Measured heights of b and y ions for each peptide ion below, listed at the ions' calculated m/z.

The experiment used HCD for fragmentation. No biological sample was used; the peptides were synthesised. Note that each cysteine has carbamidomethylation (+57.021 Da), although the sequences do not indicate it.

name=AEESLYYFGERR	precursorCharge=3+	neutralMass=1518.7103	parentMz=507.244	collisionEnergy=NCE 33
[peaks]
pk 175.119 22.5 <y1>
pk 201.087 30.4 <b2>
pk 331.220 7.4 <y2>
pk 332.680 2.0 <y5^2+>
pk 414.212 15.4 <y6^2+>
pk 495.743 31.1 <y7^2+>
pk 517.284 22.0 <y4>
pk 552.285 17.4 <y8^2+>
pk 595.801 55.5 <y9^2+>
pk 660.323 100.0 <y10^2+>
pk 664.353 5.4 <y5>
pk 724.844 22.0 <y11^2+>
pk 827.416 4.7 <y6>

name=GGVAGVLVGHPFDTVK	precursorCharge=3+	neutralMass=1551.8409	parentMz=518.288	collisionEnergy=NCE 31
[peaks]
pk 115.050 2.8 <b2>
pk 147.113 14.1 <y1>
pk 214.119 50.0 <b3>
pk 246.181 3.2 <y2>
pk 285.156 11.8 <b4>
pk 342.177 4.5 <b5>
pk 347.229 7.4 <y3>
pk 422.222 3.8 <y7^2+>
pk 441.246 1.9 <b6>
pk 450.732 12.5 <y8^2+>
pk 462.256 1.9 <y4>
pk 500.267 21.1 <y9^2+>
pk 556.809 48.9 <y10^2+>
pk 606.343 17.0 <y11^2+>
pk 634.854 82.3 <y12^2+>
pk 670.372 100.0 <y13^2+>
pk 706.377 46.9 <y6>
pk 719.906 3.6 <y14^2+>
pk 843.436 10.7 <y7>
pk 900.457 43.6 <y8>
pk 999.526 17.6 <y9>
pk 1112.610 5.0 <y10>

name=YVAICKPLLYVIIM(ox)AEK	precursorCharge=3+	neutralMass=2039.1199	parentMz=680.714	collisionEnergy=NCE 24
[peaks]
pk 147.113 2.0 <y1>
pk 263.139 38.1 <b2>
pk 276.155 0.9 <y2>
pk 334.176 14.7 <b3>
pk 347.193 1.5 <y3>
pk 360.702 3.0 <y6^2+>
pk 410.236 3.0 <y7^2+>
pk 447.260 4.2 <b4>
pk 473.265 2.6 <b8^2+>
pk 491.768 5.0 <y8^2+>
pk 494.228 4.8 <y4>
pk 529.807 3.5 <b9^2+>
pk 548.310 0.9 <y9^2+>
pk 607.312 18.4 <y5>
pk 611.339 8.4 <b10^2+>
pk 653.378 1.2 <y11^2+>
pk 660.873 7.4 <b11^2+>
pk 717.415 6.7 <b12^2+>
pk 717.425 6.7 <y12^2+>
pk 720.396 27.4 <y6>
pk 735.386 1.1 <b6>
pk 773.957 0.6 <b13^2+>
pk 797.441 18.2 <y13^2+>
pk 819.464 15.1 <y7>
pk 847.475 0.7 <b14^2+>
pk 853.983 14.9 <y14^2+>
pk 882.993 0.8 <b15^2+>
pk 889.501 100.0 <y15^2+>
pk 939.036 3.9 <y16^2+>
pk 945.523 3.1 <b8>
pk 947.514 0.9 <b16^2+>
pk 982.528 10.5 <y8>
pk 1058.607 10.4 <b9>
pk 1095.612 1.5 <y9>
pk 1208.696 0.4 <y10>
pk 1221.670 4.9 <b10>
pk 1305.749 6.2 <y11>
pk 1320.738 1.9 <b11>
pk 1433.823 0.8 <b12>
pk 1433.844 0.8 <y12>

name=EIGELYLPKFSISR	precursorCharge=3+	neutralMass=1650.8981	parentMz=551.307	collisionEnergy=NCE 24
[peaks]
pk 175.119 0.3 <y1>
pk 231.637 0.3 <y4^2+>
pk 243.134 6.9 <b2>
pk 262.151 0.6 <y2>
pk 300.155 5.0 <b3>
pk 305.171 0.3 <y5^2+>
pk 369.219 2.0 <y6^2+>
pk 375.235 1.0 <y3>
pk 417.745 25.2 <y7^2+>
pk 429.198 0.4 <b4>
pk 462.267 2.1 <y4>
pk 474.287 25.0 <y8^2+>
pk 542.282 0.2 <b5>
pk 555.819 46.1 <y9^2+>
pk 609.336 3.4 <y5>
pk 612.361 75.0 <y10^2+>
pk 676.882 7.4 <y11^2+>
pk 705.393 100.0 <y12^2+>
pk 737.430 0.5 <y6>
pk 761.935 1.5 <y13^2+>
pk 834.483 5.8 <y7>
pk 947.567 0.6 <y8>
pk 1110.631 0.3 <y9>

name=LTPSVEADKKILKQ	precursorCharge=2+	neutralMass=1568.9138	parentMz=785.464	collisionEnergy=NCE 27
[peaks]
pk 147.076 3.4 <y1>
pk 215.139 5.9 <b2>
pk 275.171 7.0 <y2>
pk 388.255 3.5 <y3>
pk 501.340 1.2 <y4>
pk 629.434 1.6 <y5>
pk 629.872 2.2 <y11^2+>
pk 678.398 100.0 <y12^2+>
pk 712.430 9.3 <b13^2+>
pk 728.922 7.4 <y13^2+>
pk 757.529 4.4 <y6>
pk 813.399 1.2 <b8>
pk 872.556 2.0 <y7>
pk 943.594 3.7 <y8>
pk 1069.589 1.0 <b10>
pk 1072.636 6.5 <y9>
pk 1171.704 1.6 <y10>
pk 1182.673 3.0 <b11>
pk 1258.737 1.9 <y11>
pk 1295.757 3.9 <b12>
pk 1355.789 9.6 <y12>

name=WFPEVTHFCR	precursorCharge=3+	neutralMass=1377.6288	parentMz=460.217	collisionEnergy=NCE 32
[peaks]
pk 175.119 42.3 <y1>
pk 310.142 15.1 <y4^2+>
pk 335.150 8.4 <y2>
pk 410.200 21.0 <y6^2+>
pk 474.721 17.7 <y7^2+>
pk 482.218 37.3 <y3>
pk 523.248 100.0 <y8^2+>
pk 596.782 9.1 <y9^2+>
pk 619.277 29.6 <y4>
pk 720.325 55.9 <y5>
pk 819.393 64.7 <y6>
pk 948.436 30.2 <y7>

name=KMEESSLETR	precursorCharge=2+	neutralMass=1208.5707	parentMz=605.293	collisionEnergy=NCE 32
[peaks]
pk 175.119 11.9 <y1>
pk 260.143 11.9 <b2>
pk 276.167 40.7 <y2>
pk 389.185 7.9 <b3>
pk 405.209 4.7 <y3>
pk 518.228 2.5 <b4>
pk 518.237 2.5 <b9^2+>
pk 692.357 34.3 <y6>
pk 805.376 2.6 <b7>
pk 821.400 37.1 <y7>
pk 934.419 8.4 <b8>
pk 950.443 100.0 <y8>
pk 1035.466 1.0 <b9>
pk 1081.483 91.5 <y9>

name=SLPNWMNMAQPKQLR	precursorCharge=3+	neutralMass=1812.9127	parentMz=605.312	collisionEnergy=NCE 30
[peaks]
pk 175.119 14.2 <y1>
pk 201.123 54.0 <b2>
pk 288.203 2.6 <y2>
pk 321.208 19.3 <y5^2+>
pk 416.262 8.2 <y3>
pk 420.756 7.9 <y7^2+>
pk 486.276 10.0 <y8^2+>
pk 543.298 46.5 <y9^2+>
pk 608.818 61.9 <y10^2+>
pk 641.409 83.5 <y5>
pk 701.858 100.0 <y11^2+>
pk 758.879 69.8 <y12^2+>
pk 763.866 2.3 <b13^2+>
pk 769.468 23.5 <y6>
pk 807.406 95.2 <y13^2+>
pk 840.505 24.9 <y7>
pk 971.545 10.7 <y8>
pk 1085.588 18.4 <y9>
pk 1216.629 11.9 <y10>

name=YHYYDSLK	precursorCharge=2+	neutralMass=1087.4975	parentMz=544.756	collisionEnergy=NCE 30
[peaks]
pk 147.113 21.1 <y1>
pk 260.197 5.4 <y2>
pk 301.130 86.8 <b2>
pk 347.229 18.6 <y3>
pk 462.256 6.5 <y4>
pk 463.224 91.3 <y7^2+>
pk 464.193 17.1 <b3>
pk 625.319 18.8 <y5>
pk 627.256 1.7 <b4>
pk 742.283 7.7 <b5>
pk 788.383 100.0 <y6>
pk 829.315 7.8 <b6>
pk 925.441 6.6 <y7>
pk 942.399 3.0 <b7>

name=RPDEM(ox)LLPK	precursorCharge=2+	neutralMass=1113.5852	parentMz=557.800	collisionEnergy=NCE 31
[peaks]
pk 147.113 8.6 <y1>
pk 244.166 100.0 <y2>
pk 254.161 4.7 <b2>
pk 323.137 9.6 <b5^2+>
pk 357.250 4.5 <y3>
pk 369.188 8.1 <b3>
pk 379.679 4.6 <b6^2+>
pk 436.221 1.4 <b7^2+>
pk 484.747 0.5 <b8^2+>
pk 498.231 3.1 <b4>
pk 617.369 0.7 <y5>
pk 645.266 15.4 <b5>
pk 746.412 3.3 <y6>
pk 758.350 30.2 <b6>
pk 861.439 0.8 <y7>
pk 871.434 65.4 <b7>
pk 958.491 1.8 <y8>